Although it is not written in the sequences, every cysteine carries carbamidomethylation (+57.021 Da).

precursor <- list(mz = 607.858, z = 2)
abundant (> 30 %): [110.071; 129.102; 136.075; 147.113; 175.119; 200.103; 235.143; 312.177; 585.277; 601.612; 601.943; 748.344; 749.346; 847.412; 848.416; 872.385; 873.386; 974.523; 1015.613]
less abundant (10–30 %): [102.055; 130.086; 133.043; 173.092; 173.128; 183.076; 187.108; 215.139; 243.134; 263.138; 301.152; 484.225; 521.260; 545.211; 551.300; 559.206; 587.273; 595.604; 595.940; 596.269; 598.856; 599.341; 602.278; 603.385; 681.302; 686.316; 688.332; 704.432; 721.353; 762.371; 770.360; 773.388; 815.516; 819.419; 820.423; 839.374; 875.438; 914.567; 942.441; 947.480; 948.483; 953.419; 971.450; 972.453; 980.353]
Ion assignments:
y1-H2O 129.102
y1-NH3 130.086
y1 147.113
b2-NH3 183.076
b2 200.103
b3 301.152
prec-H2O++ 598.856
prec-NH3++ 599.341
y8 914.567
y9 1015.613
Top hit: AQTVDLAQIKK
Assignment confidence: probable
Mods: none
Molecular formula: C53H95N15O17
Monoisotopic mass: 1213.7030 Da
Cleavages seen: 3 of 10
Protein match: Multifunctional fusion protein (secF, A0A3E4L2A3)
Location: 295-305
Order taken from the database: A1-Q2, V4-K10
Likely interfering peptide: ERAPMYVVGETTGDHR (3+, m/z 606.62): y1 175.119, y2 312.177, y4 484.225, b5 585.277, b6 748.344, b7 847.412, y8 872.385, y9 971.450

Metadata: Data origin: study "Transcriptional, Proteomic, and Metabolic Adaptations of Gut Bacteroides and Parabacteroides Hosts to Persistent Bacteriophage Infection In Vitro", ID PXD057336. Digestion was done with trypsin. Instrument: Orbitrap Exploris 480; fragmentation: HCD.